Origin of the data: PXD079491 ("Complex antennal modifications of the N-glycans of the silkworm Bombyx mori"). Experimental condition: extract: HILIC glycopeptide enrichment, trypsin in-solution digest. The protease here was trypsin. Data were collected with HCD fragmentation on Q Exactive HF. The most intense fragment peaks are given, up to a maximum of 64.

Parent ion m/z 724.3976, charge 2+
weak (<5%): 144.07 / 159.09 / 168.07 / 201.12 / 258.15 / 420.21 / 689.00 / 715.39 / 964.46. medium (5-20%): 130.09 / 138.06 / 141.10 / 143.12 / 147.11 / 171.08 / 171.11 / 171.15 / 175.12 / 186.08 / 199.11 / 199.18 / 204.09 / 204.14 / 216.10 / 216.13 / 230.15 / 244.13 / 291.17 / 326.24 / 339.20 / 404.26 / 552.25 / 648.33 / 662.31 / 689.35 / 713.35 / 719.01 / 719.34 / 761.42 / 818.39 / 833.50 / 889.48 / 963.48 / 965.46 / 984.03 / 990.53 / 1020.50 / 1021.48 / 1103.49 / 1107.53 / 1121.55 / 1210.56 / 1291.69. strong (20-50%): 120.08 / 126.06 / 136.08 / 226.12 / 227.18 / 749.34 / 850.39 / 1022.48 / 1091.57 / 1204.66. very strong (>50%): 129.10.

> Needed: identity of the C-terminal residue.
It is arginine (R).

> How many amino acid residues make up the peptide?
12 amino acid residues.

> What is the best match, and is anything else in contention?
(cam)-VSLTTQLEDTKR
Probability: 85%

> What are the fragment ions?
129.10: a1
175.12: y1
216.13: a2
226.12: b2-H2O
244.13: b2
339.20: b3-H2O
404.26: y3
648.33: y5
715.39: precursor-H2O++
761.42: y6
889.48: y7
990.53: y8
1091.57: y9
1204.66: y10
1291.69: y11

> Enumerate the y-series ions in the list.
y1, y3, y5, y6, y7, y8, y9, y10 and y11.

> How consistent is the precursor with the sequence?
The calculated m/z comes out at 724.3912, for an error of +8.9 ppm.